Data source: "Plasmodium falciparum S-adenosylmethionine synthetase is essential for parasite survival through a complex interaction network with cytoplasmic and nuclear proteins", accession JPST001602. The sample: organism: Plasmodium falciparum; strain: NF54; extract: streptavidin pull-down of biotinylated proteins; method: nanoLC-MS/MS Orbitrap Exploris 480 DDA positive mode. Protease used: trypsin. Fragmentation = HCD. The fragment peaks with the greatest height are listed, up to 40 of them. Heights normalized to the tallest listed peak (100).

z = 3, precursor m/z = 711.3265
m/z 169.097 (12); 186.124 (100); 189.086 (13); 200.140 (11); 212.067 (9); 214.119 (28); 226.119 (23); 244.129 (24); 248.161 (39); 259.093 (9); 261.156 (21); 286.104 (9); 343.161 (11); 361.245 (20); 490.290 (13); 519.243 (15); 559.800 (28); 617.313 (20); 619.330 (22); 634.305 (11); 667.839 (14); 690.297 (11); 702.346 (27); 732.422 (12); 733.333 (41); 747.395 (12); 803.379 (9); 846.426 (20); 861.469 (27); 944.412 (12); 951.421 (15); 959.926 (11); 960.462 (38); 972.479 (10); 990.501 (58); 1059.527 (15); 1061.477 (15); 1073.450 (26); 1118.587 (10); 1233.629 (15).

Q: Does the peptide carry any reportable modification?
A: No, nothing to report.

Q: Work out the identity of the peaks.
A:
ion	m/z
y2	261.156
y4	519.243
y6	733.333
y7	846.426
y8	960.462
y9	1059.527
y16++	959.926
b2	214.119
b3	343.161
b8	944.412
b9	1073.450
y2-NH3	244.129
y16-NH3++	951.421
a2	186.124
int(EE)	259.093

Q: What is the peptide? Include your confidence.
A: NVEDNKDEEVNIDVEENK (0.99)
Probably mixed in: STDKEEIEELTK (2+), giving b2 189.086, y2 248.161, y3 361.245, y4 490.290, y5 619.330, b6 690.297, b7 803.379, y8 990.501, y9 1118.587, y10 1233.629